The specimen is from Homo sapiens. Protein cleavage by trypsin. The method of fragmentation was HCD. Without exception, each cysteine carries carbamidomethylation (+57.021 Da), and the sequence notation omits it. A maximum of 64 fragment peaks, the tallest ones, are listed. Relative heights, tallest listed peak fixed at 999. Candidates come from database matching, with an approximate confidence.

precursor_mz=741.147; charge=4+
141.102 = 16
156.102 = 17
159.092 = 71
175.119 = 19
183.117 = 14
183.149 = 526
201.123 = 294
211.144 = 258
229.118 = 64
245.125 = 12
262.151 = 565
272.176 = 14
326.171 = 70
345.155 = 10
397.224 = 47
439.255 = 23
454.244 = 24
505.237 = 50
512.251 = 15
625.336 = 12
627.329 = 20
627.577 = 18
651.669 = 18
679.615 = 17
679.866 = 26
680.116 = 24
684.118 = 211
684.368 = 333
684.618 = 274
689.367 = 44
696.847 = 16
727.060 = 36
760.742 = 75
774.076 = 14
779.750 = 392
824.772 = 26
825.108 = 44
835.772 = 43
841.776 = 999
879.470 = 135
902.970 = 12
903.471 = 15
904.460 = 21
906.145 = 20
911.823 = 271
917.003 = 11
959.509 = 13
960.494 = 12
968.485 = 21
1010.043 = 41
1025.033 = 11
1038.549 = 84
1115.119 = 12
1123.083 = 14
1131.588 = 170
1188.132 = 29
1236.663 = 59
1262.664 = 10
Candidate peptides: {"DIPIWGTLIQYIRPVFVSRSDQDSR": "99%"}
PTMs: none | Molecular formula: C134H209N37O39 | Calculated mass: 2960.5508 Da | Matched intensity: 86% | Protein: Lysophosphatidylcholine acyltransferase 1 (LPCAT1, Q8NF37) | Residues: 159-183 | Precursor neutral mass: 2960.559 Da | Residues whose order the peaks leave open: D1-I2, Q10-R13, P14-D21, Q22-D23
Ions assigned:
141.102 = 16 (?)
156.102 = 17 (?)
159.092 = 71 (imm W)
175.119 = 19 (y1)
183.117 = 14 (?)
183.149 = 526 (internal-IP-CO)
201.123 = 294 (a2)
211.144 = 258 (internal-IP)
229.118 = 64 (b2)
245.125 = 12 (y2-NH3)
262.151 = 565 (y2)
272.176 = 14 (?)
326.171 = 70 (b3)
345.155 = 10 (internal-WGT)
397.224 = 47 (internal-PIW)
439.255 = 23 (b4)
454.244 = 24 (internal-PIWG)
505.237 = 50 (y4)
512.251 = 15 (?)
625.336 = 12 (b5)
627.329 = 20 (?)
627.577 = 18 (?)
651.669 = 18 (y16^3+)
679.615 = 17 (?)
679.866 = 26 (?)
680.116 = 24 (?)
684.118 = 211 (y23^4+)
684.368 = 333 (y23^4+ M+1)
684.618 = 274 (y23^4+ M+2)
689.367 = 44 (y17^3+)
696.847 = 16 (y12^2+)
727.060 = 36 (y18^3+)
760.742 = 75 (y19^3+)
774.076 = 14 (?)
779.750 = 392 (y20^3+)
824.772 = 26 (?)
825.108 = 44 (?)
835.772 = 43 (?)
841.776 = 999 (y21^3+)
879.470 = 135 (y22^3+)
902.970 = 12 (?)
903.471 = 15 (?)
904.460 = 21 (y15-NH3^2+)
906.145 = 20 (?)
911.823 = 271 (y23^3+)
917.003 = 11 (?)
959.509 = 13 (?)
960.494 = 12 (?)
968.485 = 21 (y16-NH3^2+)
1010.043 = 41 (?)
1025.033 = 11 (y17-NH3^2+)
1038.549 = 84 (?)
1115.119 = 12 (?)
1123.083 = 14 (?)
1131.588 = 170 (?)
1188.132 = 29 (?)
1236.663 = 59 (?)
1262.664 = 10 (?)